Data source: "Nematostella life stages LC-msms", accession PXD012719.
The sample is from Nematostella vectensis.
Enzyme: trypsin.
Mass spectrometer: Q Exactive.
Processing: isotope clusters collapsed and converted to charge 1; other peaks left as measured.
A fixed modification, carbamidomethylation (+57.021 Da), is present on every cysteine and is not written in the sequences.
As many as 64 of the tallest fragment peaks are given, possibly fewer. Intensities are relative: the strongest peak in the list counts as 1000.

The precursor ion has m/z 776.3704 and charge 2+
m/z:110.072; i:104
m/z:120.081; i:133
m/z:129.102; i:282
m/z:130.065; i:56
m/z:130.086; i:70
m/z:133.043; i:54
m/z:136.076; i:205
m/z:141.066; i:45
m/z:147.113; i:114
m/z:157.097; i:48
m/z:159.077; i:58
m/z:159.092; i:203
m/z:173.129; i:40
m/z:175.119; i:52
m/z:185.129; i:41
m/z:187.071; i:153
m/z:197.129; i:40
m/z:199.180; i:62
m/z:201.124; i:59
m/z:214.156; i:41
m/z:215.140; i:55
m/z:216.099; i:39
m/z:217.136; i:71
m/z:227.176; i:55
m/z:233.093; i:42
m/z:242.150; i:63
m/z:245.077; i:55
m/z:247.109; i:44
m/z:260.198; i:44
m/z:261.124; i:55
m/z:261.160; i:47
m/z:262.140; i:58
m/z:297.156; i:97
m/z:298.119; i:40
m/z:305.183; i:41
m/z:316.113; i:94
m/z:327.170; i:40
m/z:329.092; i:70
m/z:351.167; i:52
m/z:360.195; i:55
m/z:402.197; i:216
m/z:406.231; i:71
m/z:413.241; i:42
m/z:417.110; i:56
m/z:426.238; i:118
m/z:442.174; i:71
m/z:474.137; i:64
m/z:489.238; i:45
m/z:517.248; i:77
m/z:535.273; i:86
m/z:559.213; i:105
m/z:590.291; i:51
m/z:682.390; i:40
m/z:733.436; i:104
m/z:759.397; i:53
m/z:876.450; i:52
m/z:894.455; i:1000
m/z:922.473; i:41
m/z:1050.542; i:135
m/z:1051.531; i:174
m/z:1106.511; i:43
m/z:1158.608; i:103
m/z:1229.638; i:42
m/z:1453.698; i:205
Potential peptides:
#1 ADEWGVPYVETSAK	99%
Modified residues: none | Matched intensity: 50% | Bond coverage: 9 of 13 | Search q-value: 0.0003 | From protein: small monomeric GTPase (NEMVEDRAFT_v1g181274, A7RRV2) | Protein positions: 143-156 | Taxon: Nematostella vectensis
Peak assignments: y1-H2O+ at 129.102 | y1-NH3+ at 130.086 | Imm-Y at 136.076 | y1+ at 147.113 | int. GV at 157.097 | a2+ at 159.077 | Imm-W at 159.092 | b2+ at 187.071 | int. VP at 197.129 | y2-NH3+ at 201.124 | int. DE at 245.077 | int. PY at 261.124 | y3+ at 305.183 | b3+ at 316.113 | int. VPY at 360.195 | y4+ at 406.231 | y5+ at 535.273 | b5+ at 559.213 | y8-H2O+ at 876.450 | y8+ at 894.455 | y10+ at 1050.542